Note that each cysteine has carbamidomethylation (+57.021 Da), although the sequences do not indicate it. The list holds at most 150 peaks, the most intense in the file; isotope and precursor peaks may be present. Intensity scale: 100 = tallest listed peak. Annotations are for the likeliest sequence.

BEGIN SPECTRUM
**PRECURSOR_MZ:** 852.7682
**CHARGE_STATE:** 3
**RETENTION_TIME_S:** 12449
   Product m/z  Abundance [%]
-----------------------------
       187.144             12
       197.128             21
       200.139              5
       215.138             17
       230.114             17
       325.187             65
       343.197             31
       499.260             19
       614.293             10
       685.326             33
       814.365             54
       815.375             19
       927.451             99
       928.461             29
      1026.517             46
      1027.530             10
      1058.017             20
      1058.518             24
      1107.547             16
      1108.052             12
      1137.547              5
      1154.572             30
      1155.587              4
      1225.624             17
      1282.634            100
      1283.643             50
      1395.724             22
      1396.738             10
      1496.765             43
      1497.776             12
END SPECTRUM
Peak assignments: 499.260 y5, 614.293 y6, 685.326 y7, 814.365 y8, 927.451 y9, 1026.517 y10, 1154.572 y11, 1225.624 y12, 1282.634 y13, 1395.724 y14, 1496.765 y15, 1058.017 y20^2, 1107.547 y21^2, 215.138 b2, 343.197 b3, 200.139 y2-H2O, 1137.547 y11-NH3, 197.128 b2-H2O, 325.187 b3-H2O, 187.144 a2, 230.114 internal TQ, 815.375 y8 iso1, 928.461 y9 iso1, 1027.530 y10 iso1, 1058.518 y20^2 iso1, 1108.052 y21^2 iso1, 1283.643 y13 iso1, 1396.738 y14 iso1, 1497.776 y15 iso1
Rank 1: LTQVDFDQLTLGAQVLEADSHGAK
Chance of being right: 0.99
Mods: none
Mass error: -1.6 ppm
Matched intensity: 99%
Backbone bonds with an ion: 14 of 23
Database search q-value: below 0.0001
From protein: Toluene tolerance protein (PP_4937, Q88D90)
Organism: Pseudomonas putida

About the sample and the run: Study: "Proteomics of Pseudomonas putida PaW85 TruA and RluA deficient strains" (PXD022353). This sample is of Pseudomonas putida KT2440 origin. Proteins were cut into peptides with trypsin. Run on LTQ Orbitrap XL.